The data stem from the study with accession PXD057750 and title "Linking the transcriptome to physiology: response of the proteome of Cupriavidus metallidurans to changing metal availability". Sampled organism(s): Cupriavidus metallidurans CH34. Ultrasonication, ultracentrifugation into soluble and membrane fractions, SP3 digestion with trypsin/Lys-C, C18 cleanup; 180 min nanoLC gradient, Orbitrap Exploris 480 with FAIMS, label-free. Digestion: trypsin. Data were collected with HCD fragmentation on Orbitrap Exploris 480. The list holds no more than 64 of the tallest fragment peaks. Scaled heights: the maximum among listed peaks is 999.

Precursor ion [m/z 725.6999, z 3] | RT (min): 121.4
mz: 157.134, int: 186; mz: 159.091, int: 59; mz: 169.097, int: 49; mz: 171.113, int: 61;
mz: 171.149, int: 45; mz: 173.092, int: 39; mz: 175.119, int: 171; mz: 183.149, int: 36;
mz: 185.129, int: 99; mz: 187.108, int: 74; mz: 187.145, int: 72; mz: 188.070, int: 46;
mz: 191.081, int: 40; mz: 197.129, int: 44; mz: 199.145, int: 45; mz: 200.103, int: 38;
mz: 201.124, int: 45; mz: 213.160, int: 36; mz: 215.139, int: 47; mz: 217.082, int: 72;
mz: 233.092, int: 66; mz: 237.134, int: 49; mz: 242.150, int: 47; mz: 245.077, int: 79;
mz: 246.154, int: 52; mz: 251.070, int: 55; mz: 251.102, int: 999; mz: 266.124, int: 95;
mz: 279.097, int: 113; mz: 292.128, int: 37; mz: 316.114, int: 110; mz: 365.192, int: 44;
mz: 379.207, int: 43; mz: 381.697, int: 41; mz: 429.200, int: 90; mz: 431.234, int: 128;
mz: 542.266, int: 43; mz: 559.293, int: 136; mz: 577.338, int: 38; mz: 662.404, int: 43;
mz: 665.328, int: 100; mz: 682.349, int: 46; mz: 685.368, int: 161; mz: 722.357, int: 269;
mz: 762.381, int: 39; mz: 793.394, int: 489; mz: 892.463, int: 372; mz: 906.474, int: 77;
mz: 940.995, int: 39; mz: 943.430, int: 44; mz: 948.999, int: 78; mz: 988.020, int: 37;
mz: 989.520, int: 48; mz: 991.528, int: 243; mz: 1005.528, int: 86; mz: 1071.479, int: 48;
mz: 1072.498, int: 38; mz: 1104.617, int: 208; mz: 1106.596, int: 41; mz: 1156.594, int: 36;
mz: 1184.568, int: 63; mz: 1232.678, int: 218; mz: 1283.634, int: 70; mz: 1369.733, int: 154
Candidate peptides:
1) DYN(+0.98)EALVHQIVVAYQANAR (0.95)
Modified residues: deamidation on N3
Molecular formula: C96H147N27O31
Intensity explained: 78%
Cleavages seen: 12 of 18
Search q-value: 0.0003
Observed mass: 2174.078 Da
Order not fixed by the main ion series: D1-Y2, N3-V7, A16-N17
Peak assignments:
| m/z | ion |
|---|---|
| 251.10 | a(2) |
| 793.39 | y(7) |
| 892.46 | y(8) |
| 722.36 | y(6) |
| 991.53 | y(9) |
| 1232.68 | y(11) |
| 1104.62 | y(10) |
| 157.13 | internal AL-CO |
| 175.12 | y(1) |
| 685.37 | y(12)++ |
| 1369.73 | y(12) |
| 559.29 | y(5) |
| 431.23 | y(4) |
| 279.10 | b(2) |
| 316.11 | internal N(+0.98)EA |
| 185.13 | internal AL |
| 266.12 | internal HQ |
| 429.20 | internal N(+0.98)EAL |
| 245.08 | internal N(+0.98)E |
| 949.00 | y(17)++ |
| 217.08 | internal N(+0.98)E-CO |
| 1283.63 | b(11) |
| 1184.57 | b(10) |
| 171.11 | internal VA |
| 246.15 | y(2) |
| 237.13 | internal VH |
| 1071.48 | b(9) |
| 242.15 | internal QI |
| 199.15 | internal VV |
| 171.15 | internal VV-CO |
| 365.19 | internal VHQ |
| 542.27 | y(5)-NH3 |
| 379.21 | internal HQI |
| 200.10 | internal QA |
| 292.13 | internal YQ |
| 213.16 | internal LV |